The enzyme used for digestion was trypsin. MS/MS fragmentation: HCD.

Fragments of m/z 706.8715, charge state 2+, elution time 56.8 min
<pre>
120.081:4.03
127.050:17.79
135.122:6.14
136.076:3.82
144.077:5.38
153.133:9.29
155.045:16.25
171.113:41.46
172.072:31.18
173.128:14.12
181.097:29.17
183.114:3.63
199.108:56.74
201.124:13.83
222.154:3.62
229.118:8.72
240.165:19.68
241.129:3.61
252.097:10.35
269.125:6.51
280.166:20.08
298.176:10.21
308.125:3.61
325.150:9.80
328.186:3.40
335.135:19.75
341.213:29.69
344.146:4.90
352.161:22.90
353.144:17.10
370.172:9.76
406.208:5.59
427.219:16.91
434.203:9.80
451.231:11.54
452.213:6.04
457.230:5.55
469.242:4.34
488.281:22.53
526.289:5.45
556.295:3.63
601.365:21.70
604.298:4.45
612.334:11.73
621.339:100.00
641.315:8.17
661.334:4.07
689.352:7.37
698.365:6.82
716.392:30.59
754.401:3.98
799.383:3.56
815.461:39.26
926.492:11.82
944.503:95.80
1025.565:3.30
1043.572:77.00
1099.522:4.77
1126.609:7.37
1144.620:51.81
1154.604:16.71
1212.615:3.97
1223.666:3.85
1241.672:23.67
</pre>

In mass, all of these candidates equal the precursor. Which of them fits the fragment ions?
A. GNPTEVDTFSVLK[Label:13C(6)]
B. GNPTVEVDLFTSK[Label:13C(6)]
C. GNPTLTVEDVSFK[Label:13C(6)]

B, sequence GNPTVEVDLFTSK[Label:13C(6)]. For the b and y ions, the match counts are 9 for A, 16 for B and 8 for C.

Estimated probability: 0.99
Identified fragments: 153.13 (y1); 240.17 (y2); 341.21 (y3); 488.28 (y4); 601.37 (y5); 716.39 (y6); 815.46 (y7); 944.50 (y8); 1043.57 (y9); 1144.62 (y10); 1241.67 (y11); 621.34 (y11(2+)); 172.07 (b2); 269.13 (b3); 370.17 (b4); 469.24 (b5); 135.12 (y1-H2O); 222.15 (y2-H2O); 926.49 (y8-H2O); 1025.57 (y9-H2O); 1126.61 (y10-H2O); 1223.67 (y11-H2O); 612.33 (y11-H2O(2+)); 155.05 (b2-NH3); 252.10 (b3-NH3); 352.16 (b4-H2O); 353.14 (b4-NH3); 451.23 (b5-H2O); 452.21 (b5-NH3); 144.08 (a2); 241.13 (a3); 698.37 (precursor-NH3(2+)); 171.11 (internal PT-CO); 173.13 (internal TV-CO); 181.10 (internal PT-H2O); 183.11 (internal TV-H2O); 199.11 (internal PT); 201.12 (internal TV); 229.12 (internal VE); 280.17 (internal PTV-H2O); 298.18 (internal PTV); 328.19 (internal VEV); 344.15 (internal EVD); 427.22 (internal PTVE); 457.23 (internal EVDL); 526.29 (internal PTVEV); 641.32 (internal PTVEVD); 120.08 (imm F)